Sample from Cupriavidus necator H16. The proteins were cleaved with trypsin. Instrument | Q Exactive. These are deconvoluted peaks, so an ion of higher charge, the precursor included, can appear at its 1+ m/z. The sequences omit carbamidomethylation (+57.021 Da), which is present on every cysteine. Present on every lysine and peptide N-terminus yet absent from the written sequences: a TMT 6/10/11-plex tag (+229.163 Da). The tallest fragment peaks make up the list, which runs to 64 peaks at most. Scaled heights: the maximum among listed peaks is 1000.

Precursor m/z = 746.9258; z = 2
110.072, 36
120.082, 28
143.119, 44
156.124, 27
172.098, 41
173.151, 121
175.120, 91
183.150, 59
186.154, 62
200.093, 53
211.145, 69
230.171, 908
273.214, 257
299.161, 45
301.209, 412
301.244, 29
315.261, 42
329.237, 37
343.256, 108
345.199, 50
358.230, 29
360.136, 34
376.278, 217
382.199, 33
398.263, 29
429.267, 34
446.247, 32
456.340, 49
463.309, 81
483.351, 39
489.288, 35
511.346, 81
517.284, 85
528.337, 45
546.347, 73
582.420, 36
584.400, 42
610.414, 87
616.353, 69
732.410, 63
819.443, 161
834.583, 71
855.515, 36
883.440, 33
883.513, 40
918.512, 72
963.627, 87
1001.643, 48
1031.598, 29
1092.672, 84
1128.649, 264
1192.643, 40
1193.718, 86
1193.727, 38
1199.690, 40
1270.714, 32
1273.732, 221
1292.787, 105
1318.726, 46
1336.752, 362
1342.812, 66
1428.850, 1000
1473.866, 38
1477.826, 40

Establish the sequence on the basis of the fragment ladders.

Precursor: m/z 746.9258; charge: 2+; neutral mass: 1491.837 Da.

y ions read from the C-terminal end; the starting point is water plus a proton (19.018):
y1 376.278: +357.260 = K(+229.16)
y2 463.309: +87.031 = S
y? 883.440: +420.131 = an open gap
y? 1192.643: +309.203 = an open gap
Last y ion to whole peptide (MH+): 300.20 = A with the terminal +229.16

In the b series, reading runs from the N-terminus and begins at a proton (1.007):
b1 301.209: +300.202 = A with the terminal +229.16
b2 398.263: +97.054 = P
b3 511.346: +113.083 = L/I
b4 610.414: +99.068 = V
b? 883.513: +273.099 = tentatively C(+57.02) + L/I, or S + W, order unknown
(MH+ - H2O) less the final b ion: 591.32 = an open gap

b 883.513 plus y 463.309 differs from the neutral mass plus two protons by 147.03 = M(+15.99)

The steps fix APLV<gap 273.099>M[Oxidation]SK, where a mass stands for residues that they leave open. Leu and Ile weigh the same, so both are written L.

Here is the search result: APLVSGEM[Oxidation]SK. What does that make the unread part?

SGE accounts for the 273.099 gap (calc. 273.096).
Whole peptide: calculated 1491.837 Da, measured 1491.837.

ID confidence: confident, 99%
Fragment annotation: intact tag at 230.171, a1 at 273.214, b1 at 301.209, y1 at 376.278, b2 at 398.263, y2 at 463.309, a3 at 483.351, b3 at 511.346, y3-64 at 546.347, a4 at 582.420, b4 at 610.414, y5-64 at 732.410, y6-64 at 819.443, a7 at 855.515, y6 at 883.440, b7 at 883.513, y7-64 at 918.512, y8-64 at 1031.598, y9-64 at 1128.649, y9 at 1192.643